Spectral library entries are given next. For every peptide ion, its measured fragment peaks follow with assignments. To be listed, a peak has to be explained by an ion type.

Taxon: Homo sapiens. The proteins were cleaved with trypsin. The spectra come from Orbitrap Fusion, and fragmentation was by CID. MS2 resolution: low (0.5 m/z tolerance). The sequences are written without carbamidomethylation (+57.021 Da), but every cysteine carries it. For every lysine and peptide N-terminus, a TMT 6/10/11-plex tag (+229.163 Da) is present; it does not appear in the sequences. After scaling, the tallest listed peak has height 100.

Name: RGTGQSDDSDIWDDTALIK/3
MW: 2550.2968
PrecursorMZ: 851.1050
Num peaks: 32
376.29 46 y(1)
466.47 17 b(7)(2+)
489.38 41 y(2)
490.35 9 y(2)+i
523.91 32 b(8)(2+)
602.48 36 y(3)
603.43 6 y(3)+i
624.90 76 b(10)(2+)
652.30 6 y(9)(2+)
673.51 24 y(4)
674.48 6 y(4)+i
681.29 13 b(11)(2+)
774.51 40 y(5)
775.46 8 y(5)+i
810.94 9 y(12)(2+)
832.17 76 b(13)(2+)
889.58 100 y(6)
890.57 15 y(6)+i
931.11 21 b(15)-H2O(2+)
939.94 19 b(15)(2+)
975.59 44 b(16)(2+)
976.33 8 y(15)(2+)
1004.53 20 y(7) or y(16)(2+)
1032.13 45 b(17)(2+)
1046.43 8 b(8)
1088.67 13 b(18)(2+)
1190.77 10 y(8)
1191.82 7 y(8)+i
1303.81 14 y(9)
1304.77 7 y(9)+i
1361.72 6 b(11)
1505.87 9 y(11)
How sure: 99%

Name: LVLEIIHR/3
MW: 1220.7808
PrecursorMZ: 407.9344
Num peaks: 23
175.06 16 y(1)
269.73 41 y(4)(2+)
312.21 54 y(2)
334.39 14 y(5)(2+)
343.22 11 b(1)
399.11 16 b(5)(2+)
402.09 29 prec-H2O(3+)
425.23 100 y(3)
426.22 22 y(3)+i
442.31 50 b(2)
443.26 16 b(2)+i
524.36 13 b(7)(2+)
538.41 44 y(4)
539.33 18 y(4)+i
555.46 51 b(3)
556.41 12 b(3)+i
667.39 17 y(5)
668.44 3 y(5)+i
684.44 75 b(4)
685.51 29 b(4)+i
797.56 23 b(5)
798.58 9 b(5)+i
910.59 3 b(6)
How sure: 99%